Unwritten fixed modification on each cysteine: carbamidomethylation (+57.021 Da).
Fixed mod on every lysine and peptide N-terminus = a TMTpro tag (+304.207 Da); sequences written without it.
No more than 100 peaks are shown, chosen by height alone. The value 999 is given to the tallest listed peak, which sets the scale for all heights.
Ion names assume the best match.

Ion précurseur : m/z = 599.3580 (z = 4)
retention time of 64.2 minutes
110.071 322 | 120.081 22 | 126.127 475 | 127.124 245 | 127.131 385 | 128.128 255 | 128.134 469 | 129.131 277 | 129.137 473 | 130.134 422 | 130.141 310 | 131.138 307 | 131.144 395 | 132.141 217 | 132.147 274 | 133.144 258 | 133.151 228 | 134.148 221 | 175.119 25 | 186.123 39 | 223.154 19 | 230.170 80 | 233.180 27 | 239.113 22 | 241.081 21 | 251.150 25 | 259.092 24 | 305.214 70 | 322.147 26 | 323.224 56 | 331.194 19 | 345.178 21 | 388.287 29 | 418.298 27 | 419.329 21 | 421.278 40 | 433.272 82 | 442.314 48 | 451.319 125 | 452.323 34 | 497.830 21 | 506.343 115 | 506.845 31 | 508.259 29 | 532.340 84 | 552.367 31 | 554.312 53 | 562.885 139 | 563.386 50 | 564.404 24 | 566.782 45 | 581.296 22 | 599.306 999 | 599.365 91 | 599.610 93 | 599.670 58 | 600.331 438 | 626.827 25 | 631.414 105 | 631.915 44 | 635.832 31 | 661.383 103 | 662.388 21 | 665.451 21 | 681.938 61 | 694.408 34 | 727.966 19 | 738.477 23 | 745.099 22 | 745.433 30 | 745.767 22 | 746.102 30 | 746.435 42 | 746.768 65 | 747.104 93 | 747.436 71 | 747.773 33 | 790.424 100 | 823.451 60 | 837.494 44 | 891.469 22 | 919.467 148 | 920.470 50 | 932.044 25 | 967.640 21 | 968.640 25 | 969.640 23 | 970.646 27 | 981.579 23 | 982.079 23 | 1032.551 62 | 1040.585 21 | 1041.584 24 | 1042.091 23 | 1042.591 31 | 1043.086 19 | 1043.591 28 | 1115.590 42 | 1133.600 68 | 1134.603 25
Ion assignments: [(110.071, "immonium H"), (126.127, "tag reporter"), (127.124, "tag reporter"), (127.131, "tag reporter"), (128.128, "tag reporter"), (128.134, "tag reporter"), (129.131, "tag reporter"), (129.137, "tag reporter"), (130.134, "tag reporter"), (130.141, "tag reporter"), (131.138, "tag reporter"), (131.144, "tag reporter"), (132.141, "tag reporter"), (132.147, "tag reporter"), (133.144, "tag reporter"), (133.151, "tag reporter"), (134.148, "tag reporter"), (223.154, "internal-HL-CO"), (239.113, "internal-TH"), (241.081, "internal-EE-H2O"), (251.150, "internal-HL"), (259.092, "internal-EE"), (305.214, "tag ion"), (421.278, "y5+++"), (433.272, "b1"), (442.314, "y2++"), (451.319, "y1"), (452.323, "y1 M+1"), (497.830, "y3-NH3++"), (506.343, "y3++"), (506.845, "y3++ M+1"), (532.340, "b2"), (562.885, "y4++"), (563.386, "y4++ M+1"), (626.827, "b8-H2O++"), (631.414, "y5++"), (631.915, "y5++ M+1"), (635.832, "b8++"), (661.383, "b3"), (662.388, "b3 M+1"), (681.938, "y6++"), (738.477, "y7++"), (790.424, "b4"), (891.469, "a5"), (919.467, "b5"), (920.470, "b5 M+1"), (932.044, "y10++"), (981.579, "y11++"), (982.079, "y11++ M+1"), (1032.551, "b6"), (1115.590, "b7-H2O"), (1133.600, "b7"), (1134.603, "b7 M+1")]
Peptide: QVEEELTHLQKK (99%)
Molecular formula: C88[13C]21H183N21[15N]6O31
Precursor mass error: -3.0 ppm
Cleavages seen: 11 of 11
Protein match: Isoform 2 of Tropomyosin alpha-4 chain (TPM4, P67936-2)
Position in protein: 38-49
Protein's organism: Homo sapiens
Residues whose order the peaks leave open: none

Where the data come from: The sample was sourced from Homo sapiens. The digest was prepared with trypsin. The instrument was Orbitrap Exploris 480, and the fragmentation method was HCD.